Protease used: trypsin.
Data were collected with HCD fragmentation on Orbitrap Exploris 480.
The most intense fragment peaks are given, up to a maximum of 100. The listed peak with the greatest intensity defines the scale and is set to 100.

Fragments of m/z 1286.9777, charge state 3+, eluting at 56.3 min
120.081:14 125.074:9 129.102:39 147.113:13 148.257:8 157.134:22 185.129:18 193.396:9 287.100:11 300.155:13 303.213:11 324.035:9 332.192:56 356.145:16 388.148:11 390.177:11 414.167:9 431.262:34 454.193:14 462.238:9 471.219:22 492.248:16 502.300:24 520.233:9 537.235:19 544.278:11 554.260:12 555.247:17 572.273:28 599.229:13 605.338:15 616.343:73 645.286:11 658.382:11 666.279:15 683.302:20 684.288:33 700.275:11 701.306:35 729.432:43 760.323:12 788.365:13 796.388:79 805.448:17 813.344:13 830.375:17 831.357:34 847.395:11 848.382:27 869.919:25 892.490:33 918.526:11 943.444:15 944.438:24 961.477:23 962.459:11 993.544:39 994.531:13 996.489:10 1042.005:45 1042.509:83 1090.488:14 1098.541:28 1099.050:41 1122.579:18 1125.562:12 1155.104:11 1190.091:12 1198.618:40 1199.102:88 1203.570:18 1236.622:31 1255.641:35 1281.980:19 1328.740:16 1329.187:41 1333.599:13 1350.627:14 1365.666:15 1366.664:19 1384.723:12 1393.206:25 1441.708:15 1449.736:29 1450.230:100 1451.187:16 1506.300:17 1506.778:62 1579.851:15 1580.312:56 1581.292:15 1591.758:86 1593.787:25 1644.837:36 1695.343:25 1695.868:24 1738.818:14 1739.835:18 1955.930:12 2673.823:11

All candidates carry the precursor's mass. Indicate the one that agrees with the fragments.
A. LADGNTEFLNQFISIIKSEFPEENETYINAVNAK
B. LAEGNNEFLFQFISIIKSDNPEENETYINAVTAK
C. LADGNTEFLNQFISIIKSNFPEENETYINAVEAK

A
Matched b and y fragment ions: 30 for A, 2 for B and 16 for C.

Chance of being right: 99%
Peak assignments:
120.081	imm. F
129.102	y1-H2O
147.113	y1
157.134	a2
185.129	b2
287.100	int(DGN)
300.155	b3
332.192	y3
356.145	int(PEE)
388.148	int(DGNT)
390.177	int(NQF)
431.262	y4
454.193	b5-NH3
462.238	int(YINA)
471.219	b5
492.248	int(KSEF)
502.300	y5
544.278	a6
554.260	b6-H2O
555.247	b6-NH3
572.273	b6
599.229	int(PEENE)
616.343	y6
683.302	b7-H2O
684.288	b7-NH3
701.306	b7
729.432	y7
796.388	y14++
830.375	b8-H2O
831.357	b8-NH3
848.382	b8
869.919	y15++
892.490	y8
943.444	b9-H2O
944.438	b9-NH3
961.477	b9
993.544	y9
1042.005	y18++
1042.509	y18++ isotope
1098.541	y19++
1099.050	y19++ isotope
1122.579	y10
1125.562	b20-H2O++
1155.104	y20++
1190.091	y21-NH3++
1198.618	y21++
1203.570	b11
1236.622	y11
1333.599	b12-NH3
1350.627	b12
1365.666	y12
1366.664	y12 isotope
1449.736	y25++
1506.300	y26++
1591.758	y14
1738.818	y15
1739.835	y15 isotope